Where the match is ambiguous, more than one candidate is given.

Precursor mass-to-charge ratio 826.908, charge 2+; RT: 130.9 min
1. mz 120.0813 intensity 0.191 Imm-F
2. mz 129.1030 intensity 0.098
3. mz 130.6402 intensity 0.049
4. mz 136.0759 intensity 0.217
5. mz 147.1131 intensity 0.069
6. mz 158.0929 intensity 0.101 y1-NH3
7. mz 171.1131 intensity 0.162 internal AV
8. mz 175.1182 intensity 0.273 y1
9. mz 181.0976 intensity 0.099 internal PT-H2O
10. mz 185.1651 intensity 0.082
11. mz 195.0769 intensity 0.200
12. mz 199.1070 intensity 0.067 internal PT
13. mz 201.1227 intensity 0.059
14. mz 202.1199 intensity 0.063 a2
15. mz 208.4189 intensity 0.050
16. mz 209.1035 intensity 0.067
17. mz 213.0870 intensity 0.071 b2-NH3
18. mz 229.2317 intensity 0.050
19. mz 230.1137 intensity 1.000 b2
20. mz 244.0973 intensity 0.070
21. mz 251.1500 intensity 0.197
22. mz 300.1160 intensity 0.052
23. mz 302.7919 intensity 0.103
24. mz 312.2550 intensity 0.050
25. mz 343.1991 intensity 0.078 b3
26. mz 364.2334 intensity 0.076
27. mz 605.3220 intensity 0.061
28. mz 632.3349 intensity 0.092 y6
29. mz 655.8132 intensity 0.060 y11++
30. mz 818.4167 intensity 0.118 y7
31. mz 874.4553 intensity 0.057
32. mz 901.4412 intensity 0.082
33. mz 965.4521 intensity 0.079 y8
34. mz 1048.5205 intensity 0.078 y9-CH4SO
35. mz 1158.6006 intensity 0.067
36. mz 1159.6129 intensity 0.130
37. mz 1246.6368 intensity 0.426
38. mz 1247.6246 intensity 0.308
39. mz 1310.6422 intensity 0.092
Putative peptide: TQIPTFM(ox)WSEAVAR
ID confidence: probable
Modified residues: oxidation on M7; Calculated monoisotopic mass: 1651.8028 Da; Matched intensity: 48%; Protein: Dimethyl sulfoxide reductase chain A (dmsA, B4EZ02); Residues: 436-449; Measured neutral mass: 1651.801 Da; Order taken from the database: T1-Q2, P4-F6, S9-A13

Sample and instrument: Species in the dataset: Candida albicans and Proteus mirabilis HI4320. Sample conditions: strain: HI4320; medium: KBM cell culture medium; treatment: none (unconditioned medium); time: 5 h. The digestion used trypsin. The peptides were measured on Q Exactive HF.